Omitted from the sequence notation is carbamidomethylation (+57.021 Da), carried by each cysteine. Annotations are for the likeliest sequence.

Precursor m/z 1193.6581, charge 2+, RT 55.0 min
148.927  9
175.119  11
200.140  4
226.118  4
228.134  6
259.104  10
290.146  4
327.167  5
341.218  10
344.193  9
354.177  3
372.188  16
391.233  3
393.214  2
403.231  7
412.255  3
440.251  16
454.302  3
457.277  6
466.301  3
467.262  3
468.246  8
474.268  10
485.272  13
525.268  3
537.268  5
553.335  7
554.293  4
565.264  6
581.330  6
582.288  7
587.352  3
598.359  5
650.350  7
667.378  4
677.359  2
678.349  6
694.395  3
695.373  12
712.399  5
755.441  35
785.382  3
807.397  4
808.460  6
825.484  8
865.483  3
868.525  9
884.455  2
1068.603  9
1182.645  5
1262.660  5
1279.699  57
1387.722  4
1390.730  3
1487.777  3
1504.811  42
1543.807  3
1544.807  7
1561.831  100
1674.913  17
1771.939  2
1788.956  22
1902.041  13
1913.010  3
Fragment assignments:
mz,ion
175.119,y1+
290.146,y2+
403.231,y3+
474.268,y4+
587.352,y5+
755.441,y7+
868.525,y8+
1068.603,y10+
1182.645,y11+
1279.699,y12+
1504.811,y14+
1561.831,y15+
1674.913,y16+
1788.956,y17+
1902.041,y18+
259.104,b3+
372.188,b4+
485.272,b5+
598.359,b6+
712.399,b7+
825.484,b8+
1390.730,y13-NH3+
1487.777,y14-NH3+
1544.807,y15-NH3+
1771.939,y17-NH3+
354.177,b4-H2O+
467.262,b5-H2O+
468.246,b5-NH3+
581.330,b6-NH3+
694.395,b7-H2O+
695.373,b7-NH3+
808.460,b8-NH3+
865.483,b9-NH3+
344.193,a4+
457.277,a5+
200.140,NL-CO internal
226.118,PQ internal
228.134,NL internal
341.218,NLL internal
454.302,NLLL internal
466.301,PALAL internal
525.268,PNGE[Methyl]L internal
Ranked matches: {"GSNLLLNIGPQPNGE[Methyl]LPALALDR": "fairly confident, 90%"}
PTMs: methylation on E15 | Theoretical neutral mass: 2385.3016 Da | Explained intensity: 82% | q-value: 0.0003

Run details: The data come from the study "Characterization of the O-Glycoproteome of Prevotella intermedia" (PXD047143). Organism(s): Prevotella intermedia ATCC 25611 = DSM 20706. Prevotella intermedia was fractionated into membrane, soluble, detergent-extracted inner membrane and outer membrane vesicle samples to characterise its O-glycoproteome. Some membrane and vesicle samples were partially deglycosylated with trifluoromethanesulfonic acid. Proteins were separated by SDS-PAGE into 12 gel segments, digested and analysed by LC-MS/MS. Experimental condition: strain: ATCC 25611. Digestion was done with trypsin. Measurements were performed with Orbitrap Fusion Lumos as the instrument.